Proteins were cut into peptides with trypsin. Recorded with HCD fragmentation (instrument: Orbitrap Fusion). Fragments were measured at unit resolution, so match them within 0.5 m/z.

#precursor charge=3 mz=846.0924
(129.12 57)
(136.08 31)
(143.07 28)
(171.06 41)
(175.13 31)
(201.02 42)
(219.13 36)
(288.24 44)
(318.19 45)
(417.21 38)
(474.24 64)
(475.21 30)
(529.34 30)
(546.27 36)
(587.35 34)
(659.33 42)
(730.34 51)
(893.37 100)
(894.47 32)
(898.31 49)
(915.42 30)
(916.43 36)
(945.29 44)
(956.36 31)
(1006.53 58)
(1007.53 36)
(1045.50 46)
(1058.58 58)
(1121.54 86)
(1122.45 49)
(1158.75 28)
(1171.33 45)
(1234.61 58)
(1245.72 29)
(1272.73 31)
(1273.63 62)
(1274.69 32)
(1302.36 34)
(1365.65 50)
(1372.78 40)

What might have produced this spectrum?
SQGKGAGDEDLLMLDIYAIEELR
Probability: 99%

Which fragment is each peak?
y7+ at 893.37; y9+ at 1121.54; y10+ at 1234.61; y8+ at 1006.53; y6+ at 730.34; y11+ at 1365.65; y9+ M+1 at 1122.45; y2+ at 288.24; b10+ at 945.29; y5+ at 659.33; b4++ at 201.02; y3+ at 417.21; y8+ M+1 at 1007.53; y4+ at 546.27; y7+ M+1 at 894.47; imm Y at 136.08; y1+ at 175.13

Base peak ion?
m/z 893.37, ion y7+, the last 7 residues (YAIEELR), charge 1+.

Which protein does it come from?
Alanine--tRNA ligase (LOC100158432, B1WBD3), residues 452 to 474; it is shared, with other genes numbering 1.

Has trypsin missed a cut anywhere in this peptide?
1 missed, following K4.